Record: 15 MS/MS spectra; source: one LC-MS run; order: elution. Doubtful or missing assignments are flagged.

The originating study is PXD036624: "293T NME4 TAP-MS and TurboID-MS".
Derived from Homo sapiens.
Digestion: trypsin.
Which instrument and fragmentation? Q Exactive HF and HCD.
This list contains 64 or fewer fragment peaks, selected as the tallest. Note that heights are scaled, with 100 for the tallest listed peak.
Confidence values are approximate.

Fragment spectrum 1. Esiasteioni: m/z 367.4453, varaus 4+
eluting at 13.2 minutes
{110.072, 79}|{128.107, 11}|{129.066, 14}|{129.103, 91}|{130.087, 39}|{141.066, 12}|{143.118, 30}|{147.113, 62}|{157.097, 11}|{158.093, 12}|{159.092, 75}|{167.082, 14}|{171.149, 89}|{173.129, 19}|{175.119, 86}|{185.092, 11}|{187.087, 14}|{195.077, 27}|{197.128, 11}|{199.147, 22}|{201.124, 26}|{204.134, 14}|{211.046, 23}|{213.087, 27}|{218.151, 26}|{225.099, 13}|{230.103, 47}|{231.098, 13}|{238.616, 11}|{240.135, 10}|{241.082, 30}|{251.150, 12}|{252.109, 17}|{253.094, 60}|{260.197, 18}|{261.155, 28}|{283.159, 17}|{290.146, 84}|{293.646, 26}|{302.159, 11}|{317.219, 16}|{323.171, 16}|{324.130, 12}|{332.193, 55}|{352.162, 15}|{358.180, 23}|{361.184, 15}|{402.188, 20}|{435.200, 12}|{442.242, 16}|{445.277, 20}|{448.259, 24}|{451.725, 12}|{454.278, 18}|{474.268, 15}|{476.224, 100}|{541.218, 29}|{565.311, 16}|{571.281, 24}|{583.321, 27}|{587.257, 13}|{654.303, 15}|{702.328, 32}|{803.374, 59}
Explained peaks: no ion series assigned
Leading candidate: unknown
Several fragments fit a peptide of similar m/z: M(+15.99)GHAGAIIAGGK/3 at m/z 366.86, with y1 147.11, y2 204.13, y3 261.16, y4 332.19, y5 445.28, b6 541.22, b7 654.30

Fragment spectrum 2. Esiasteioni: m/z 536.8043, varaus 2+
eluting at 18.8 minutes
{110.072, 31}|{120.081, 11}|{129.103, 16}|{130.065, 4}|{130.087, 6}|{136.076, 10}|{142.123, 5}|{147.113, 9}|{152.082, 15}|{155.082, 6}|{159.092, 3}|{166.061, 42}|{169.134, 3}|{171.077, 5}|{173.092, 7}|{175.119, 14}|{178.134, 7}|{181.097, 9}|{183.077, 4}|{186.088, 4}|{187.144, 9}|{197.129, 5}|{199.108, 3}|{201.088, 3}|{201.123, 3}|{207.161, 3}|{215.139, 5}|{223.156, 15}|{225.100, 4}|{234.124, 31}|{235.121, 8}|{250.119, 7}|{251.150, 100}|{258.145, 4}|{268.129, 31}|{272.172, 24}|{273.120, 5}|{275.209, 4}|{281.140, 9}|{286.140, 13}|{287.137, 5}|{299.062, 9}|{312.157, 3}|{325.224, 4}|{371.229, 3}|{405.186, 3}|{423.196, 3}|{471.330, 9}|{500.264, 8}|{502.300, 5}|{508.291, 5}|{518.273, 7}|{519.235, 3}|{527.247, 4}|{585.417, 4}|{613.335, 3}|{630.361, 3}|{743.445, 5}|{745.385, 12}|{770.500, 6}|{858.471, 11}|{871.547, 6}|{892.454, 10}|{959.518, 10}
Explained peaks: [(147.11, "y1 +K"), (502.30, "y4 +NQL"), (630.36, "y5 +Q"), (743.45, "y6 +L"), (858.47, "y7 +D"), (959.52, "y8 +T"), (215.14, "b2 +IT"), (129.10, "y1-H2O"), (130.09, "y1-NH3"), (371.23, "y3-NH3"), (613.34, "y5-NH3"), (197.13, "b2-H2O"), (312.16, "b3-H2O"), (187.14, "a2")]
Leading candidate: ITDLQNQLK 0.90

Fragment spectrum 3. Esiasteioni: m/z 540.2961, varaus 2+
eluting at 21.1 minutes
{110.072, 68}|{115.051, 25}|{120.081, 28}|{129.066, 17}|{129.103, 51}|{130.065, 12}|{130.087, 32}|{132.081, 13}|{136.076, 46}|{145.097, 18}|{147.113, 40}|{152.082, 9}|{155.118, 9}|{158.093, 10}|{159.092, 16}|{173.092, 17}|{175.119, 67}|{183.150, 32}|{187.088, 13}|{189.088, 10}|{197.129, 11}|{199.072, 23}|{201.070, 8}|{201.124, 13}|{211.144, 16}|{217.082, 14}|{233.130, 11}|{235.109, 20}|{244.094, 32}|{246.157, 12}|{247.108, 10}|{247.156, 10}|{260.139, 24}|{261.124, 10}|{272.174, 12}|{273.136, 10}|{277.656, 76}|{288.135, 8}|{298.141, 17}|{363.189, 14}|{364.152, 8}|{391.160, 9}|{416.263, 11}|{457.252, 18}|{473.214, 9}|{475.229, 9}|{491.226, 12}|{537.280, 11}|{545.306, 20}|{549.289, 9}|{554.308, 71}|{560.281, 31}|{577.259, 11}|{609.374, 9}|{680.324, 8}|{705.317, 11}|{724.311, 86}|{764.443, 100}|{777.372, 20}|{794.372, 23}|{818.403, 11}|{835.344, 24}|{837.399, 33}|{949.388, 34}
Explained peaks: [(175.12, "y1 +R"), (246.16, "y2 +A"), (457.25, "y5 +PGG"), (554.31, "y6 +P"), (277.66, "y6²⁺"), (764.44, "y8 +PL"), (217.08, "b2 +DT"), (158.09, "y1-NH3"), (537.28, "y6-NH3"), (199.07, "b2-H2O"), (298.14, "b3-H2O"), (189.09, "a2")]
Leading candidate: DTVPLPPGGAR 0.90

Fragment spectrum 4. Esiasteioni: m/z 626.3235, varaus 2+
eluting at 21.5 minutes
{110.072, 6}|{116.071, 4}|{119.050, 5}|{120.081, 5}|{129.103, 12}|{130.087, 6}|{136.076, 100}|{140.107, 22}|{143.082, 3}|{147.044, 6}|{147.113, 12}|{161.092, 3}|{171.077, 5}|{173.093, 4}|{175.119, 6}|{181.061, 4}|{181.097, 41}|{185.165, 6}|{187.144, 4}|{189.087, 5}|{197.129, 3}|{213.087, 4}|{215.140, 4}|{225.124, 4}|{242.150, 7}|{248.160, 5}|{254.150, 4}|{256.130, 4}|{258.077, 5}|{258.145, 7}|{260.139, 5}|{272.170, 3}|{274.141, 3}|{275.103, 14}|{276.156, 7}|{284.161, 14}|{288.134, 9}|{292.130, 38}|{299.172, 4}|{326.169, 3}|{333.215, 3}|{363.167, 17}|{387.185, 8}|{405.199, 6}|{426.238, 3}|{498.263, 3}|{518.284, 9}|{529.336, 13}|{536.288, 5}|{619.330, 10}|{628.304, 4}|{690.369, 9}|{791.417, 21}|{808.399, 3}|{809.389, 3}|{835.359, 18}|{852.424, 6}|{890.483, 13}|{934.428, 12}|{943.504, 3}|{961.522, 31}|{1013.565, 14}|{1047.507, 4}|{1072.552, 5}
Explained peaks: [(147.11, "y1 +K"), (852.42, "y7"), (258.15, "b3 +SLG"), (129.10, "y1-H2O"), (130.09, "y1-NH3"), (536.29, "y4-H2O"), (242.15, "int. LGA"), (120.08, "immonium F"), (136.08, "immonium Y")]
Leading candidate: SLGAASNPFPYK 0.15; DPRRTAFMEK as its M+1 isotope 0.10
Another sequence also explains some of the peaks.

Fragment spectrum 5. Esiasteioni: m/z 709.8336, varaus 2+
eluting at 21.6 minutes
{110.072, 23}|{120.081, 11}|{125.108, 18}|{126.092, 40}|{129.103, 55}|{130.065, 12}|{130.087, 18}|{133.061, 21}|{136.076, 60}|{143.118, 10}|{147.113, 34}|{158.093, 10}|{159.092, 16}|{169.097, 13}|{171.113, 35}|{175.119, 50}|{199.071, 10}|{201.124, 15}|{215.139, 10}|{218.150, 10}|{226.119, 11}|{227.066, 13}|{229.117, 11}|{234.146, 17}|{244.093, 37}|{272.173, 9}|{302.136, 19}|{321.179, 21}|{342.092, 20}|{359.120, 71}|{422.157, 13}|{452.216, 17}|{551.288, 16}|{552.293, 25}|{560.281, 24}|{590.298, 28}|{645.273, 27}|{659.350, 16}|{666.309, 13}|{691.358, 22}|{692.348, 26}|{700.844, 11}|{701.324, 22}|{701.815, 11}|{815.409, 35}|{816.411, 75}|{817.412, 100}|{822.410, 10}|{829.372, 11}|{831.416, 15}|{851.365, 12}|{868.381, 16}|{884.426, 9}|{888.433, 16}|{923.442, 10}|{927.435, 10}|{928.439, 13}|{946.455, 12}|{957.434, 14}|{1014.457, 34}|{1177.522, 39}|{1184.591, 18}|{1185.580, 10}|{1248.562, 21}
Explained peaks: no ion series assigned
Leading candidate: unidentified

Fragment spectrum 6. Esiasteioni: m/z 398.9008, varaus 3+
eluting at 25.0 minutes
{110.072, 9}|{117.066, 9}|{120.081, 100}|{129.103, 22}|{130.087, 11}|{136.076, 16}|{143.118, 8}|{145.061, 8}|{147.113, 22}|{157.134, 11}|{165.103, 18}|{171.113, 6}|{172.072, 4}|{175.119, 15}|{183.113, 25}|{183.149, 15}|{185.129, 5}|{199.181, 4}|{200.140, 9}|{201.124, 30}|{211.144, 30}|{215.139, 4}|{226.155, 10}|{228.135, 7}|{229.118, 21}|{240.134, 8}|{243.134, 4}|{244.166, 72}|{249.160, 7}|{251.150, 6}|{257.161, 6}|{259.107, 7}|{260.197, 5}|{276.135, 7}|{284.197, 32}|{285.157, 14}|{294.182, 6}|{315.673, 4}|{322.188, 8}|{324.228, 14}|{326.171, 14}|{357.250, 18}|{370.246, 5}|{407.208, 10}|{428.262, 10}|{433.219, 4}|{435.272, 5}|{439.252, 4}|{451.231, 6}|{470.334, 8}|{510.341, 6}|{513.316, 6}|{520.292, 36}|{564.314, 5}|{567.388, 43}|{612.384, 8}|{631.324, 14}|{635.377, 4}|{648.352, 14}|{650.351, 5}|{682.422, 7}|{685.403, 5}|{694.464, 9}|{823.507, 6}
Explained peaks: no ion series assigned
Leading candidate: no reliable match
Several fragments fit a peptide of similar m/z: IDPLLPK/2 at m/z 398.25, with y1 147.11, b2 229.12, y2 244.17, b3 326.17, y3 357.25, b4 439.25, y4 470.33, y5 567.39

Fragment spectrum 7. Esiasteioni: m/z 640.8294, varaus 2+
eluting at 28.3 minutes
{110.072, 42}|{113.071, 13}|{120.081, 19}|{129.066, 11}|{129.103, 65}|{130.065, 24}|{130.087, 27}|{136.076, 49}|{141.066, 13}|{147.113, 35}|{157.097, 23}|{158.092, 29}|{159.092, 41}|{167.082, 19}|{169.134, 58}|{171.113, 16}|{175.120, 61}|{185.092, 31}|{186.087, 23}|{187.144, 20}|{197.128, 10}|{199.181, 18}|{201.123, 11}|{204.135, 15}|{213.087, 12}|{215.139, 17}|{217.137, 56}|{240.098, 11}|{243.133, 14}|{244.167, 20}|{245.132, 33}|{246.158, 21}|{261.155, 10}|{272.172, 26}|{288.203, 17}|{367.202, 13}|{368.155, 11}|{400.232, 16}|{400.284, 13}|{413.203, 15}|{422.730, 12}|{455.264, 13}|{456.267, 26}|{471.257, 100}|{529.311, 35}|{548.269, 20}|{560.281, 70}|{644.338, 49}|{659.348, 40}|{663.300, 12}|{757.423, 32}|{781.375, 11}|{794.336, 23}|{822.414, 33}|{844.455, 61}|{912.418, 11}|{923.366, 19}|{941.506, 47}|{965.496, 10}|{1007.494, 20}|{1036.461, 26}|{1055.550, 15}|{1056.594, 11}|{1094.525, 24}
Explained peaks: [(175.12, "y1 +R"), (272.17, "y2 +P"), (529.31, "y4 +EK"), (644.34, "y5 +D"), (757.42, "y6 +L"), (844.46, "y7 +S"), (422.73, "y7²⁺"), (941.51, "y8 +P"), (471.26, "y8²⁺"), (158.09, "y1-NH3"), (413.20, "int. DLPS")]
Leading candidate: (-17.03)-QDLPSLDEKPR 0.95

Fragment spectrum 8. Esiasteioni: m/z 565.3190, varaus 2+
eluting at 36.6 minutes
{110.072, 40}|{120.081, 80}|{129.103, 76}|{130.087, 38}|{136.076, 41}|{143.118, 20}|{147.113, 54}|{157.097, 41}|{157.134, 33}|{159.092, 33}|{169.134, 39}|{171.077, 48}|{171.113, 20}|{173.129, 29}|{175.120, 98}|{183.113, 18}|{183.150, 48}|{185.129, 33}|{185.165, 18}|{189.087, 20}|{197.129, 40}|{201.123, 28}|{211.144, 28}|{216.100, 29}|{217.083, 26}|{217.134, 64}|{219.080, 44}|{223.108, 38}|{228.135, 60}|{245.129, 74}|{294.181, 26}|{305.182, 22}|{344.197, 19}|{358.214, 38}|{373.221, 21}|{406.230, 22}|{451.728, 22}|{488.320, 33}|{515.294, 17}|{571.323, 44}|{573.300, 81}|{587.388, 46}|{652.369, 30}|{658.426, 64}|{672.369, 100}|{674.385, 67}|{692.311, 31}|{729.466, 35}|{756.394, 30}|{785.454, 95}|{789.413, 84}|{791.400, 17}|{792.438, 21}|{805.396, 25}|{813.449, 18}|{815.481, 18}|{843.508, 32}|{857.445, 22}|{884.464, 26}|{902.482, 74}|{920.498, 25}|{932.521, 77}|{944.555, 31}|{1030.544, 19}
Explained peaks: [(175.12, "y1 +R"), (674.39, "y6"), (789.41, "y7 +D"), (228.14, "b3 +GGI")]
Leading candidate: GGILDTAIVDR 0.70
Likely co-fragmented peptide: LATNAAVTVLR/2 at m/z 564.84, with b2 185.13, y4 488.32, y5 587.39, y6 658.43, y7 729.47, y8 843.51, y9 944.56

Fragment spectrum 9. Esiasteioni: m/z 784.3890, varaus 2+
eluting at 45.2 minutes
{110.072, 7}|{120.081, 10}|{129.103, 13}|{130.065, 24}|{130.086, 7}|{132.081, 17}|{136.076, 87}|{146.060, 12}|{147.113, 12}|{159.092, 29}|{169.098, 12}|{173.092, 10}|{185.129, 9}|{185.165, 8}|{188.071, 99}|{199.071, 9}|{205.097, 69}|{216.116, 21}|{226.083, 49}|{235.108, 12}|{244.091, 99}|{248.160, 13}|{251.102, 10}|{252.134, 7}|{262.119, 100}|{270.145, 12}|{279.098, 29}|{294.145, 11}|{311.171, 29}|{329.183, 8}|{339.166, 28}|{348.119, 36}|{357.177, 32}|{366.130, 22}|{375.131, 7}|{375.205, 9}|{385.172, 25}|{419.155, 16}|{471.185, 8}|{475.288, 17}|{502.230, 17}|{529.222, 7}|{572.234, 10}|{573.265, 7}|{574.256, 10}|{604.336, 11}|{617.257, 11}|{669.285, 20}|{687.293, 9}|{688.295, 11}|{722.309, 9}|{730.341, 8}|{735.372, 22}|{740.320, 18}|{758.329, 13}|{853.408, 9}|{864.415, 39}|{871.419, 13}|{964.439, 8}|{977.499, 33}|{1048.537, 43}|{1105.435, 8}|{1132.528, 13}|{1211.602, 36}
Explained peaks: no ion series assigned
Leading candidate: no reliable match

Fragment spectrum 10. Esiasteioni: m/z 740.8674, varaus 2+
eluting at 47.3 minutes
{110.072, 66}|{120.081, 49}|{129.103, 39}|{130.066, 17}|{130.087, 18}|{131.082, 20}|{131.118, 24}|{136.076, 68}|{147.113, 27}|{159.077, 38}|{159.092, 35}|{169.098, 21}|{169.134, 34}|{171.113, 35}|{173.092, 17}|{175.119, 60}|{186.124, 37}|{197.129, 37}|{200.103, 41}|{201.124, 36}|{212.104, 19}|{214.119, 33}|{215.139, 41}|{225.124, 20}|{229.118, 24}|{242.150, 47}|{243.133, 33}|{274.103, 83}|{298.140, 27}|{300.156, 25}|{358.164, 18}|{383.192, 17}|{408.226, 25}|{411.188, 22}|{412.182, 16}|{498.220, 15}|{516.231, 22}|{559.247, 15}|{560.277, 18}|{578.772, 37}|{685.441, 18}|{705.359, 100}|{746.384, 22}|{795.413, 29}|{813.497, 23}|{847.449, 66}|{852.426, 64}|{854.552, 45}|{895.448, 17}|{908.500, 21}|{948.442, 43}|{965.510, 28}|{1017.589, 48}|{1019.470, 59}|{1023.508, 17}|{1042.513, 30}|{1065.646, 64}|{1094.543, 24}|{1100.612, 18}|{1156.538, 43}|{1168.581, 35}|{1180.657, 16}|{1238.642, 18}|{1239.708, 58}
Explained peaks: [(147.11, "y1 +K"), (408.23, "y3 +NF"), (705.36, "y6 +PAE"), (852.43, "y7 +F"), (965.51, "y8 +I"), (1094.54, "y9 +E"), (159.08, "b2 +SA"), (274.10, "b3 +D"), (516.23, "b5 +LE"), (129.10, "y1-H2O"), (130.09, "y1-NH3"), (498.22, "b5-H2O"), (131.08, "a2"), (298.14, "int. PAE"), (300.16, "int. ADL"), (358.16, "int. DLE"), (412.18, "int. PAEN"), (120.08, "immonium F")]
Leading candidate: SADLEIFPAENFK 0.99

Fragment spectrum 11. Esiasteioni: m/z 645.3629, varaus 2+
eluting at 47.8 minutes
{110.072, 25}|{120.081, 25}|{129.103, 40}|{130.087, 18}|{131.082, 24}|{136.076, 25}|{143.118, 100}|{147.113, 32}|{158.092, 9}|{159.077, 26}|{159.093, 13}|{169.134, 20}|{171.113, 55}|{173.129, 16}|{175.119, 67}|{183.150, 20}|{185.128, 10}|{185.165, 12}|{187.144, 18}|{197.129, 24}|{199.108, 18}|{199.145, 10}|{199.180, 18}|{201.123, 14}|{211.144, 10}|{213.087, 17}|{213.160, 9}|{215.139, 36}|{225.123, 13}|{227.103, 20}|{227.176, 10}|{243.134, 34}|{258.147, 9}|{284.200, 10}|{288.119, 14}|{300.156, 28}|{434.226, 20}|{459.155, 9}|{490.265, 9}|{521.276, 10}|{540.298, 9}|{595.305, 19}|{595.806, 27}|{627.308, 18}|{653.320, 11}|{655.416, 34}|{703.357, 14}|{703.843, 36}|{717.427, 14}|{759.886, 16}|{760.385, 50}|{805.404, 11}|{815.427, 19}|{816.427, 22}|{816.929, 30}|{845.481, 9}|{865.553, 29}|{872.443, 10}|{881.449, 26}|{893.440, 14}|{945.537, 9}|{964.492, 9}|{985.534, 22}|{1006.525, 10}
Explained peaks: [(147.11, "y1 +K"), (521.28, "y4 +WST"), (893.44, "y8"), (1006.53, "y9 +L"), (171.11, "b2 +GL"), (284.20, "b3 +I"), (129.10, "y1-H2O"), (130.09, "y1-NH3"), (143.12, "a2"), (159.09, "immonium W")]
Leading candidate: GLILSDAVWSTK 0.65

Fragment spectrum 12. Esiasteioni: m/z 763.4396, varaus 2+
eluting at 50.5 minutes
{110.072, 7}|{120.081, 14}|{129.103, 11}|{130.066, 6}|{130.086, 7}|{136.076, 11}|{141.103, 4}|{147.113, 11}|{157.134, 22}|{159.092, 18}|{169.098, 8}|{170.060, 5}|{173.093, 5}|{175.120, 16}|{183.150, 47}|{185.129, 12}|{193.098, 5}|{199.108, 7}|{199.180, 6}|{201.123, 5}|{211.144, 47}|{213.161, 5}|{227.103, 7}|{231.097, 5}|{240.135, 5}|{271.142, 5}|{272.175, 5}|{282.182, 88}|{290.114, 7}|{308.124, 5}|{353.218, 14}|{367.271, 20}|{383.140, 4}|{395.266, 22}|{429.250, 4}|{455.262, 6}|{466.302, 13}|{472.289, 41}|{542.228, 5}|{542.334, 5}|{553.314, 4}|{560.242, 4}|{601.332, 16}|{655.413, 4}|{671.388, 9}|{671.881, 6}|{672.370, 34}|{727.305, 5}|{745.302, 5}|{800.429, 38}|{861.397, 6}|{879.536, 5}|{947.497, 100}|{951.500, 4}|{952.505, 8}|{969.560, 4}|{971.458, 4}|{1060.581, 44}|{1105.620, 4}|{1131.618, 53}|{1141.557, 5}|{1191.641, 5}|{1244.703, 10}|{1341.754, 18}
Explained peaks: [(175.12, "y1 +R"), (472.29, "y4 +PTV"), (601.33, "y5 +E"), (672.37, "y6 +A"), (800.43, "y7 +Q"), (947.50, "y8 +F"), (1060.58, "y9 +I"), (1131.62, "y10 +A"), (1244.70, "y11 +L"), (1341.75, "y12 +P"), (671.39, "y12²⁺"), (185.13, "b2 +AI"), (282.18, "b3 +P"), (395.27, "b4 +L"), (466.30, "b5 +A"), (455.26, "y4-NH3"), (157.13, "a2"), (367.27, "a4"), (183.15, "int. IP-CO"), (199.11, "int. PT"), (201.12, "int. TV"), (211.14, "int. IP"), (227.10, "int. EP"), (542.33, "int. PLAIF"), (120.08, "immonium F")]
Leading candidate: AIPLAIFQAEPTVR 0.99

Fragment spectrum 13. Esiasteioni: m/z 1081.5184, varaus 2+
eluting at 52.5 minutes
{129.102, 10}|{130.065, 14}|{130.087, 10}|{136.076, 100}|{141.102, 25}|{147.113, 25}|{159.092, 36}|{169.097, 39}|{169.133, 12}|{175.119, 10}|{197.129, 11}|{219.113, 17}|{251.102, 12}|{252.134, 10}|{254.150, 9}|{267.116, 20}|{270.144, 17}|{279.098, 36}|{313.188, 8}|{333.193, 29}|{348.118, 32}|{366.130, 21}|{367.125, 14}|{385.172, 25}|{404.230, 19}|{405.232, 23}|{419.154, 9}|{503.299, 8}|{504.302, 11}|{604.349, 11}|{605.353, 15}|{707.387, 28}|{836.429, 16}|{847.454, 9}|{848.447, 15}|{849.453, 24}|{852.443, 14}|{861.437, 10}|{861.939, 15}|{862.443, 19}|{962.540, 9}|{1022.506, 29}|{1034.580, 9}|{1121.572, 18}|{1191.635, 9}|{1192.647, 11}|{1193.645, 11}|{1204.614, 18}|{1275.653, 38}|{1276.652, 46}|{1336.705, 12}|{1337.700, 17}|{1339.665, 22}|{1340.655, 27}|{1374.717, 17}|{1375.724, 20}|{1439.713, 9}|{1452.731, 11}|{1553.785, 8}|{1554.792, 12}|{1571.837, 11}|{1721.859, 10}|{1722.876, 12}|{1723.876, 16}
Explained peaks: no ion series assigned
Leading candidate: unidentified

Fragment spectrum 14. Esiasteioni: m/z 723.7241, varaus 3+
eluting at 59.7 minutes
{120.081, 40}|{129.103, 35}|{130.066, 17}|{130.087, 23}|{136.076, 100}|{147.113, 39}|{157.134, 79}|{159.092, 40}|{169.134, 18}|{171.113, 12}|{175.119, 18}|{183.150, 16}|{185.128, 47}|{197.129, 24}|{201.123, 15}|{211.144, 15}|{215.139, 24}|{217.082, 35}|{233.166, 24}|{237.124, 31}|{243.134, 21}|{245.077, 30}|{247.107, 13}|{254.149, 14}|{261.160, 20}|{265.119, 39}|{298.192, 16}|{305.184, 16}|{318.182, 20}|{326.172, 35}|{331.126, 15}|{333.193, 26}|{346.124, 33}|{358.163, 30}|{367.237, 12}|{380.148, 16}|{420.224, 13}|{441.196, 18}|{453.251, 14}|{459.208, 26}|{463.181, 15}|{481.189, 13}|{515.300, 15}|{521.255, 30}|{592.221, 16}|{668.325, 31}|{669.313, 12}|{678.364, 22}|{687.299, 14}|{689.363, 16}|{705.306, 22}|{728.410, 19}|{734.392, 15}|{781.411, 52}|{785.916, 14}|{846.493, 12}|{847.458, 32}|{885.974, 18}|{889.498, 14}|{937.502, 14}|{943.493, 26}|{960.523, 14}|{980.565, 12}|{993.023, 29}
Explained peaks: [(147.11, "y1 +K"), (333.19, "y2 +W"), (420.22, "y3 +S"), (785.92, "y13²⁺"), (885.97, "y15²⁺ +TV"), (943.49, "y16²⁺ +D"), (993.02, "y17²⁺ +V"), (185.13, "b2 +AI"), (129.10, "y1-H2O"), (130.09, "y1-NH3"), (157.13, "a2"), (159.09, "immonium W")]
Leading candidate: AIVDTVDNLLRPEALESWK 0.90

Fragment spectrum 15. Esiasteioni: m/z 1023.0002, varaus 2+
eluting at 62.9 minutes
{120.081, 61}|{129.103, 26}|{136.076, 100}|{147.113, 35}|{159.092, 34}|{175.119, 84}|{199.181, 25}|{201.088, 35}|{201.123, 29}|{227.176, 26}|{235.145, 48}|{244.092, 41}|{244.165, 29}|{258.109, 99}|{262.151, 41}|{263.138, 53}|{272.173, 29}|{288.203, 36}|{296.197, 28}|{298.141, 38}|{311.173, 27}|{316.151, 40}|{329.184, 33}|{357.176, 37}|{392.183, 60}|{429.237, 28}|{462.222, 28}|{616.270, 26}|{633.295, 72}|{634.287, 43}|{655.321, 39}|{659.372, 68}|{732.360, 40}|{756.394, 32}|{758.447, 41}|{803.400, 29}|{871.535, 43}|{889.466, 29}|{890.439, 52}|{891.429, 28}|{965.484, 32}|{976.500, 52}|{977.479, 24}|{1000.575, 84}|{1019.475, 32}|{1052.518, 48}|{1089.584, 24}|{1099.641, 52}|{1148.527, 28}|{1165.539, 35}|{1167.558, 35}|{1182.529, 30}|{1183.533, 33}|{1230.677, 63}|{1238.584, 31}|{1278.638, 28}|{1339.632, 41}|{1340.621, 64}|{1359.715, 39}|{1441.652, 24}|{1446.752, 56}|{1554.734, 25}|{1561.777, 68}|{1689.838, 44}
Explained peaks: no ion series assigned
Leading candidate: no reliable match
Several fragments fit a peptide of similar m/z: ADAVQDSEMVELVELEIR/2 at m/z 1023.51, with y1 175.12, b3 258.11, y2 288.20, b4 357.18, y5 659.37, y9 1099.64, y10 1230.68, y11 1359.72, y12 1446.75, y13 1561.78, y14 1689.84